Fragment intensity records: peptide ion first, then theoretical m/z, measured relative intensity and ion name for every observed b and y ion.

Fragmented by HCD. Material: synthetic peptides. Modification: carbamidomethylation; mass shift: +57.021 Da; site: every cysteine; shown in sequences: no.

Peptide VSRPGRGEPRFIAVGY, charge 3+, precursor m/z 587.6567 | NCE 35
182.081[100] [y1]
239.103[79] [y2]
420.228[46] [b8++]
709.881[22] [y13++]
922.515[18] [y8]
327.196[16] [b6++]
343.209[15] [b3]
712.399[15] [b13++]
669.361[13] [y6]
187.108[10] [b2]
676.881[6] [b12++]
790.444[6] [b15++]
338.171[5] [y3]
355.706[4] [b7++]
761.934[4] [b14++]
620.339[3] [b11++]
1108.579[3] [y10]
546.805[2] [b10++]

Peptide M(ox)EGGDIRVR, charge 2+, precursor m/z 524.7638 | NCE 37
272.190[100] [y4++]
386.725[52] [y7++]
175.119[34] [y1]
543.373[16] [y4]
451.246[15] [y8++]
772.442[15] [y7]
274.187[9] [y2]
277.085[6] [b2]
506.155[4] [b5]
329.703[3] [y5++]
430.288[3] [y3]
334.107[2] [b3]
358.214[2] [y6++]
715.421[2] [y6]
775.340[2] [b7]
874.409[2] [b8]
901.485[2] [y8]
658.399[1] [y5]

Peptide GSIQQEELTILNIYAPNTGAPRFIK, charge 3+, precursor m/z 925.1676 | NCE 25
1194.650[100] [y21++]
1130.620[80] [y20++]
1066.099[57] [y19++]
945.036[49] [y17++]
1001.578[35] [y18++]
1258.679[34] [y22++]
837.970[24] [y15++]
894.512[24] [y16++]
1100.621[24] [y10]
550.814[20] [y10++]
781.428[14] [y14++]
667.864[11] [y12++]
386.203[10] [b4]
586.333[10] [y11++]
1334.722[10] [y12]
258.145[9] [b3]
1171.658[9] [y11]
514.262[7] [b5]
643.305[5] [b6]
885.431[5] [b8]
1099.563[5] [b10]
660.419[4] [y5]
724.406[4] [y13++]
772.347[4] [b7]
1561.849[4] [y14]
986.479[2] [b9]
1674.933[2] [y15]

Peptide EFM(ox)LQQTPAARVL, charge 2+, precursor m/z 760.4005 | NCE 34
626.398[100] [y6]
855.505[56] [y8]
727.446[46] [y7]
983.563[46] [y9]
424.154[35] [b3]
1096.647[28] [y10]
387.271[13] [y3]
277.118[10] [b2]
458.309[10] [y4]
529.346[5] [y5]
537.238[4] [b4]
313.703[2] [y6++]
132.102[1] [y1]
231.170[1] [y2]
665.296[1] [b5]
1243.683[1] [y11]